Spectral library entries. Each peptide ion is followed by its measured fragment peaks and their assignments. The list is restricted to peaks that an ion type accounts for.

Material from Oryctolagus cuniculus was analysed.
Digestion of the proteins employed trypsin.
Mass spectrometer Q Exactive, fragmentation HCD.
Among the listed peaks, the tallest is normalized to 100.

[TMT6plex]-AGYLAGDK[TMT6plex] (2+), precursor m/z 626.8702
136.076 9 imm Y
230.170 100 intact tag
273.212 16 a1
301.207 21 b1
358.228 16 b2
376.275 42 y1
493.296 16 a3
521.292 31 b3
548.324 21 y3
606.382 13 a4
619.362 22 y4
634.373 15 b4
705.411 11 b5
732.445 14 y5
877.460 14 b7
Conf.: 0.99

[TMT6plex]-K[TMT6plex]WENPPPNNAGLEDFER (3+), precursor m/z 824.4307
112.087 10 imm R-NH3
120.081 8 imm F
158.093 6 y1-NH3
175.119 44 y1
212.103 8 internal-NP
230.170 41 intact tag
277.120 7 internal-FE
294.217 8 b1(2+)
387.257 12 b2(2+)
451.230 42 y3
451.778 63 b3(2+)
494.236 7 internal-PPNNA
500.285 7 b4-NH3(2+)
508.800 100 b4(2+)
557.328 38 b5(2+)
559.434 9 a1
566.256 11 y4
587.429 17 b1
631.290 7 y11(2+)
679.820 19 y12(2+)
728.349 12 y13(2+)
865.406 7 y7
902.548 13 b3
936.444 10 y8
1016.592 34 b4
1050.488 11 y9
1164.531 7 y10
1261.575 23 y11
1262.578 28 y11 M+1
1358.627 22 y12
1455.688 8 y13
1456.682 10 y13 M+1
Conf.: 0.99

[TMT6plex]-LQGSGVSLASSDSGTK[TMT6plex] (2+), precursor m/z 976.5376
230.170 100 intact tag
315.258 19 a1
343.254 39 b1
376.275 30 y1
471.313 14 b2
477.322 22 y2
615.364 14 b4
621.376 52 y4
672.386 22 b5
858.487 30 b7
910.465 25 y7
967.528 15 p-H2O(2+)
981.502 23 y8
1042.602 18 b9
1181.621 21 y10
Conf.: 0.99

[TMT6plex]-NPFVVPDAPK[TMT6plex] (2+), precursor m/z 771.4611
230.170 100 intact tag
245.128 25 internal-PF
316.218 24 a1
344.195 16 internal-PFV
344.214 77 b1
473.328 59 y2
544.364 54 y3
560.340 16 a3
588.332 21 b3
687.402 31 b4
756.444 54 y5
786.470 33 b5
Conf.: 0.99